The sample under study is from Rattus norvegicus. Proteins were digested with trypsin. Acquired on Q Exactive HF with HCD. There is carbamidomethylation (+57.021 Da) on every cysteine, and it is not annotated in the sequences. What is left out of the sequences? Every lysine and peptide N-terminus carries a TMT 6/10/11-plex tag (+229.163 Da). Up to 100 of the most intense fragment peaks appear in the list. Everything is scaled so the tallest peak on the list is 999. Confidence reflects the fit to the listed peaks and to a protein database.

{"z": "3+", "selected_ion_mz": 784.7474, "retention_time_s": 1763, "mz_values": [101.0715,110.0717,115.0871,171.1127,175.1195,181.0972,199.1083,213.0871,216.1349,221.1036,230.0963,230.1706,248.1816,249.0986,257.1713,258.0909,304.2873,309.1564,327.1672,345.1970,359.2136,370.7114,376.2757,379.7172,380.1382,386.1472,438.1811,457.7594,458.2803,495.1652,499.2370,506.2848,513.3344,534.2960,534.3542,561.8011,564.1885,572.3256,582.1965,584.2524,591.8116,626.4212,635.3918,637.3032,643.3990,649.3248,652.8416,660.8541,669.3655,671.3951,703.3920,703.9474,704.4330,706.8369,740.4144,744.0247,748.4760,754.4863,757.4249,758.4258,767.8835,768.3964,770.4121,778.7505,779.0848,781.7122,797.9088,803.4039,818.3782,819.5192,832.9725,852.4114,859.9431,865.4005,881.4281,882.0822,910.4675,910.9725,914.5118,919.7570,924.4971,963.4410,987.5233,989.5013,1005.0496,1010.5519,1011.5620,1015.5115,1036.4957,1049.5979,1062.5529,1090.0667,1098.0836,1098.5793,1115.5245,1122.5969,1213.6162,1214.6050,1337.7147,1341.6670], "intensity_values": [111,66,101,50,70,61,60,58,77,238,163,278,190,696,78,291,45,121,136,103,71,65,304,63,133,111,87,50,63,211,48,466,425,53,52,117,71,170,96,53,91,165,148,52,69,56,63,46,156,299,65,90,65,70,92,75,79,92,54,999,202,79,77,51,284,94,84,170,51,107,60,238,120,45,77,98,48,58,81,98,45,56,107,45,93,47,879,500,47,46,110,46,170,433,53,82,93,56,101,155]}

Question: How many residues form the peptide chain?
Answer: Residues: 16.

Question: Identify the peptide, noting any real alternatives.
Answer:
- EVNVSPCPTQPCQLHK - confident, 99%

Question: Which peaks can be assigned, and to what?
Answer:
immonium Q: 101.07
immonium H: 110.07
internal PT-CO: 171.11
internal PT-H2O: 181.10
internal PT: 199.11
internal PC-CO: 230.10
tag ion: 230.17
y2²⁺: 257.17
internal PC: 258.09
internal PTQ-H2O: 309.16
internal PTQ: 327.17
b1: 359.21
y1: 376.28
internal QPC: 386.15
y5²⁺: 457.76
b2: 458.28
internal PCQL: 499.24
y6²⁺: 506.28
y2: 513.33
y7-NH3²⁺: 561.80
b3: 572.33
internal PCPTQ: 584.25
y3: 626.42
a4: 643.40
y9-NH3²⁺: 660.85
y9²⁺: 669.37
b4: 671.40
b5-H2O: 740.41
y4: 754.49
b5: 758.43
p-H2O³⁺: 778.75
y11²⁺: 797.91
y5: 914.51
y6: 1011.56
b7: 1015.51
y7-NH3: 1122.60
b9: 1213.62
y9: 1337.71
b10: 1341.67
Probably mixed in: DSQEEEKTEALTSAK, charge 3, m/z 785.10; its peaks: y4 635.39, y5 748.48, b5 818.38, y6 819.52